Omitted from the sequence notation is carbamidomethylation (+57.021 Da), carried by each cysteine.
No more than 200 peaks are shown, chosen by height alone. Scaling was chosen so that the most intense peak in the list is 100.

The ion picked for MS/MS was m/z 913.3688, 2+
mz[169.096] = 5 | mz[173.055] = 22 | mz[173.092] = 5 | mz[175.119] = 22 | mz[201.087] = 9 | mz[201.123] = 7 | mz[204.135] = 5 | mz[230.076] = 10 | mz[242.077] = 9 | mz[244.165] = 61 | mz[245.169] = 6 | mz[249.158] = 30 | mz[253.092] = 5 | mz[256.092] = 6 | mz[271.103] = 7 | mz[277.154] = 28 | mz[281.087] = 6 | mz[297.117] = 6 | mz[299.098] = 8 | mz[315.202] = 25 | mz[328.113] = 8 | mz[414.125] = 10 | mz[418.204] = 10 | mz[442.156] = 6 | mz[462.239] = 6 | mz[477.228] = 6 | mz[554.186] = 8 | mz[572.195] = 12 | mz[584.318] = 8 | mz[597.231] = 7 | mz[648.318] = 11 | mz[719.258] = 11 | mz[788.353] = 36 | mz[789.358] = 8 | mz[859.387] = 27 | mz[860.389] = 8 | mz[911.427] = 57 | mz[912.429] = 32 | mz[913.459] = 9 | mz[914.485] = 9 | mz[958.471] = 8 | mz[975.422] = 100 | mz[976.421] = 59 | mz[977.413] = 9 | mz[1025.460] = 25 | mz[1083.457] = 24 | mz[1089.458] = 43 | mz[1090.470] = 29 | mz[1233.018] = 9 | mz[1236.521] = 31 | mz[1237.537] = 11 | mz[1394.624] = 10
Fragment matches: 244.165: y(2) +PK, 315.202: y(3) +A, 462.239: y(4) +M[Oxidation], 648.318: y(5) +W, 975.422: y(8) +PDD, 1089.458: y(9) +N, 1236.521: y(10) +F, 1394.624: y(12) +GT, 173.055: b(2) +GD, 230.076: b(3) +G, 584.318: y(5)-CH4SO, 911.427: y(8)-CH4SO, 1025.460: y(9)-CH4SO, 299.098: b(4)-H2O, 414.125: b(5)-H2O, 572.195: b(7)-H2O, 719.258: b(8)-H2O, 169.096: int. AP, 328.113: int. PDD, 442.156: int. NPDD, 245.169: y(2) 13C, 912.429: y(8)-CH4SO 13C, 976.421: y(8) 13C, 1090.470: y(9) 13C
Shortlist:
* GDGSDGTFNPDDWM[Oxidation]APK 99%
Modified residues: oxidation on M14 | Precursor error: -1.7 ppm | Matched intensity: 64% | Precursor neutral mass: 1824.723 Da | Stretches of unproven order: G1-D2, S4-D5, G6-T7, P10-D12, P16-K17

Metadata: The study's record names Alteromonas macleodii and Ruegeria pomeroyi DSS-3. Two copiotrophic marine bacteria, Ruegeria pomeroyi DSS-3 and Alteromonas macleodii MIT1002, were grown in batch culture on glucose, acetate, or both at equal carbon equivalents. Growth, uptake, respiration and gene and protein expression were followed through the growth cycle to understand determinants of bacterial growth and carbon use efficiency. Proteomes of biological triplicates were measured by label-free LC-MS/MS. The sample: strain: DSS-3; material: cells; medium: acetate. Proteolysis was carried out with trypsin. Instrument used: Orbitrap Fusion.